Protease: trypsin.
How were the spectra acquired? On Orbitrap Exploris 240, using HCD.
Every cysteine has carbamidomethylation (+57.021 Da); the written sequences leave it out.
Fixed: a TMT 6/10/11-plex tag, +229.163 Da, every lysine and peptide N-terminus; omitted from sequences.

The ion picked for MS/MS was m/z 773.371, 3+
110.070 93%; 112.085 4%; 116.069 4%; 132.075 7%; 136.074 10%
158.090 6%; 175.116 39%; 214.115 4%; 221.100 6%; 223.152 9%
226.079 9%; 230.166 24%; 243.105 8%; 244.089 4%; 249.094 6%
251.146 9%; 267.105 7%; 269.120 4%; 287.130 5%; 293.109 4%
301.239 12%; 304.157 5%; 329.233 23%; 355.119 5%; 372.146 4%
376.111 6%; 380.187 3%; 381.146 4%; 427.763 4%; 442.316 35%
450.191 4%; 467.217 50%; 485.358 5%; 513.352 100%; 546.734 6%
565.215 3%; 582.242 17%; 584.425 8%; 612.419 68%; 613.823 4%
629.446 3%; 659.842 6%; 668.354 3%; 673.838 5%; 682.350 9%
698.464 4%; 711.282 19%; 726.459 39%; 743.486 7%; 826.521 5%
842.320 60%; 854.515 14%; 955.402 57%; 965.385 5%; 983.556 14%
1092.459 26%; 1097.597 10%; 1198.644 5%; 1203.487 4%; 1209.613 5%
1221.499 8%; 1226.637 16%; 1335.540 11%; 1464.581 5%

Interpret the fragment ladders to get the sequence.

A neutral mass of 2317.091 Da follows from the precursor at m/z 773.371 with charge 3+.

From a start of water plus a proton (19.018), the y ions read from the C-terminal end:
y1 175.116: +156.098 = R
y2 304.157: +129.041 = E
y3 467.217: +163.060 = Y
y4 582.242: +115.025 = D
y5 711.282: +129.040 = E
y6 842.320: +131.038 = M
y7 955.402: +113.082 = L/I
y8 1092.459: +137.057 = H
y9 1221.499: +129.040 = E
y10 1335.540: +114.041 = N
y11 1464.581: +129.041 = E
From the end of the y ladder to the whole peptide (MH+): 853.52 = a gap, left open

b series, read from the N-terminus, beginning at a proton (1.007):
b1 329.233: +328.226 = V with the terminal +229.16
b2 442.316: +113.083 = L/I
b3 513.352: +71.036 = A
b4 612.419: +99.067 = V
b5 726.459: +114.040 = N
b6 854.515: +128.056 = Q
b7 983.556: +129.041 = E
b8 1097.597: +114.041 = N
b9 1226.637: +129.040 = E

It matches VLAVNQENEHLMEDYER, which is 2317.121 Da by calculation. The masses do not tell L from I, so that choice is not read from the ladders.

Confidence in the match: high, 99%
Matched peaks: {"b3": 513.352, "Imm-H": 110.070, "b4": 612.419, "y6": 842.320, "y7": 955.402, "y3": 467.217, "b5": 726.459, "y1": 175.116, "b2": 442.316, "y8": 1092.459, "cleaved tag": 230.166, "b1": 329.233, "y5": 711.282, "y4": 582.242, "b9": 1226.637, "b6": 854.515, "b7": 983.556, "a1": 301.239, "y10": 1335.540, "b8": 1097.597, "Imm-Y": 136.074, "HL internal": 251.146, "b10²⁺": 682.350, "HL-CO internal": 223.152, "EN-H2O internal": 226.079, "NQ internal": 243.105, "y9": 1221.499, "a4": 584.425, "EH internal": 267.105, "EH-H2O internal": 249.094, "y8²⁺": 546.734, "MED internal": 376.111, "y1-NH3": 158.090, "a3": 485.358, "b9-NH3": 1209.613, "a9": 1198.644, "y2-NH3": 287.130, "y11": 1464.581, "b10-NH3²⁺": 673.838, "y2": 304.157, "a6": 826.521, "NEH internal": 381.146, "VN internal": 214.115, "y3-NH3": 450.191, "a5": 698.464, "y9-H2O": 1203.487, "NQE internal": 372.146, "EN internal": 244.089, "Imm-R-NH3": 112.085, "YE internal": 293.109, "EHL internal": 380.187, "y4-NH3": 565.215}